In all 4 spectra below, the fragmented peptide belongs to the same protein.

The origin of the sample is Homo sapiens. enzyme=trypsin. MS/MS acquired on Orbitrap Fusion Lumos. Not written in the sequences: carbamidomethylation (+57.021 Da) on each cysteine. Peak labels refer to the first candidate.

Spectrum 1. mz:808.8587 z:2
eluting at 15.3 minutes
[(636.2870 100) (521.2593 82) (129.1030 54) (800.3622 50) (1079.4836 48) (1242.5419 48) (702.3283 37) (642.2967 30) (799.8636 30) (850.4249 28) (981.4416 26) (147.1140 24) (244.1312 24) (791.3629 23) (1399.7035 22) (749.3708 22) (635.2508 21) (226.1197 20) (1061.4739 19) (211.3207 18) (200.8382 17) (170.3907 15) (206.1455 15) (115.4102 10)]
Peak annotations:
147.11  y1 +K
521.26  y5
636.29  y6 +N[+0.9840]
749.37  y7 +L
850.42  y8 +T
1079.48  y10 +ND
1242.54  y11 +Y
244.13  b2 +KD
981.44  b8
129.10  y1-H2O
1061.47  y10-H2O
226.12  b2-H2O
635.25  b5-NH3
799.86  parent-H2O 2+
800.36  parent-NH3 2+
Peptide call: KDMYNDTLN[+0.9840]GSTEK - 99%

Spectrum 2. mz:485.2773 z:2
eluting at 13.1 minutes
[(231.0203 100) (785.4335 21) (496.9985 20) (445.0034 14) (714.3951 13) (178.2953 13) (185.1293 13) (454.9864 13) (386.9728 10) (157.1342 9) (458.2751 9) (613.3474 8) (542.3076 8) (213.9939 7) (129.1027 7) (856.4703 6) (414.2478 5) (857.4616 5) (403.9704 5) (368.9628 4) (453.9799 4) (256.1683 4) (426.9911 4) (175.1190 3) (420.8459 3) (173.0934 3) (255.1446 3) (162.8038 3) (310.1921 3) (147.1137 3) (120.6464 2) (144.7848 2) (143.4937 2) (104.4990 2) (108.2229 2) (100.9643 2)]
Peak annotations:
175.12  y1 +R
414.25  y4 +AAP
542.31  y5 +Q
613.35  y6 +A
714.40  y7 +T
785.43  y8 +A
856.47  y9 +A
185.13  b2 +LA
256.17  b3 +A
255.14  y2-NH3
157.13  a2
Peptide call: LAATAQAAPR - 99%

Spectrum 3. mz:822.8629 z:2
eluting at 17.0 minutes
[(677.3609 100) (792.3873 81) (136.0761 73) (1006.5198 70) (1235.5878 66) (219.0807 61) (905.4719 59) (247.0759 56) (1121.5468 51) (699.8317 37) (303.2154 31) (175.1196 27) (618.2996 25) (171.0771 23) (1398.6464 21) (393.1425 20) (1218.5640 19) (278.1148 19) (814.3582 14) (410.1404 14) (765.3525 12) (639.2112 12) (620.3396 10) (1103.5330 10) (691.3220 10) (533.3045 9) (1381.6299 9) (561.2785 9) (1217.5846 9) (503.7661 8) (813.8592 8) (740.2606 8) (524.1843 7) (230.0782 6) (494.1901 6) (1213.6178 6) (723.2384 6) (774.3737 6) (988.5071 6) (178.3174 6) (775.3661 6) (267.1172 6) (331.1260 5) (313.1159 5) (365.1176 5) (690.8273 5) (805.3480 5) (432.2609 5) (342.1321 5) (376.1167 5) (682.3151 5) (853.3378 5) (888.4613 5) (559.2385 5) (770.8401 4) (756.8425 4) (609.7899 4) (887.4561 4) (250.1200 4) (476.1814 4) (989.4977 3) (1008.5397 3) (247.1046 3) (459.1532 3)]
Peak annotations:
175.12  y1 +R
303.22  y2 +K
432.26  y3 +E
533.30  y4 +T
620.34  y5 +S
677.36  y6 +G
792.39  y7 +N[+0.9840]
905.47  y8 +L
1006.52  y9 +T
503.77  y9 2+
1121.55  y10 +D
561.28  y10 2+
1235.59  y11 +N
618.30  y11 2+
1398.65  y12 +Y
699.83  y12 2+
765.35  y13 2+ +M
247.08  b2 +DM
410.14  b3 +Y
524.18  b4 +N
639.21  b5 +D
740.26  b6 +T
853.34  b7 +L
774.37  y7-H2O
775.37  y7-NH3
887.46  y8-H2O
988.51  y9-H2O
989.50  y9-NH3
1103.53  y10-H2O
1217.58  y11-H2O
1218.56  y11-NH3
609.79  y11-NH3 2+
1381.63  y12-NH3
690.83  y12-H2O 2+
691.32  y12-NH3 2+
756.84  y13-NH3 2+
723.24  b6-NH3
219.08  a2
813.86  parent-H2O 2+
814.36  parent-NH3 2+
230.08  internal-ND
250.12  internal-YN-CO
278.11  internal-YN
313.12  internal-NDT-H2O
331.13  internal-NDT
393.14  internal-YND
494.19  internal-YNDT
136.08  imm(Y)
Peptide call: DMYNDTLN[+0.9840]GSTEKR - 99%

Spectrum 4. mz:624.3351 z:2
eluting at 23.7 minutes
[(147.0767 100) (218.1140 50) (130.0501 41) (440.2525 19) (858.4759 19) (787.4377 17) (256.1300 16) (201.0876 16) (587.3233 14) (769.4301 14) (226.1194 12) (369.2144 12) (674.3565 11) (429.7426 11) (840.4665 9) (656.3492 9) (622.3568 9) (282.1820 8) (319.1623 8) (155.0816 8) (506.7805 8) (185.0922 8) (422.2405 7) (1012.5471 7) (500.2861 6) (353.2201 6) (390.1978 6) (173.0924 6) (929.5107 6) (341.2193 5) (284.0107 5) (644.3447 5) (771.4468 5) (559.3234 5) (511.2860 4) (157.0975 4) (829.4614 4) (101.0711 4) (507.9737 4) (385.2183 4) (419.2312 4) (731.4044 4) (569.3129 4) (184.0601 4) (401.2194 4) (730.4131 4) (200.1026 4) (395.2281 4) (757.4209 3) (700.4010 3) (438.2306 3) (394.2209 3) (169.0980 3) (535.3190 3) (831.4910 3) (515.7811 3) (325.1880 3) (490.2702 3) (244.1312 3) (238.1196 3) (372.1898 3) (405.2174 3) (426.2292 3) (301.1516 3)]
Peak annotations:
147.08  y1 +Q
218.11  y2 +A
319.16  y3 +T
390.20  y4 +A
185.09  b2 +SP
256.13  b3 +A
369.21  b4 +L
440.25  b5 +A
587.32  b6 +F
674.36  b7 +S
787.44  b8 +L
858.48  b9 +A
929.51  b10 +A
130.05  y1-NH3
200.10  y2-H2O
201.09  y2-NH3
301.15  y3-H2O
372.19  y4-H2O
238.12  b3-H2O
422.24  b5-H2O
569.31  b6-H2O
656.35  b7-H2O
769.43  b8-H2O
840.47  b9-H2O
1012.55  b11-H2O
157.10  a2
341.22  a4
559.32  a6
155.08  internal-AT-H2O
169.10  internal-PA
173.09  internal-AT
226.12  internal-AAT-H2O
244.13  internal-AAT
282.18  internal-PAL
353.22  internal-PALA
419.23  internal-LAFS
500.29  internal-PALAF
101.07  imm(Q)
Peptide call: SPALAFSLAATAQ - 99%

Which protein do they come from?
KH domain-containing RNA-binding protein QKI (QKI, Q96PU8).

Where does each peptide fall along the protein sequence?
KDMYNDTLNGSTEK (54-67), DMYNDTLNGSTEKR (55-68), SPALAFSLAATAQ (211-223), LAATAQAAPR (218-227).

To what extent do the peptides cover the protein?
Coverage by residue: 32 of 341 (9%).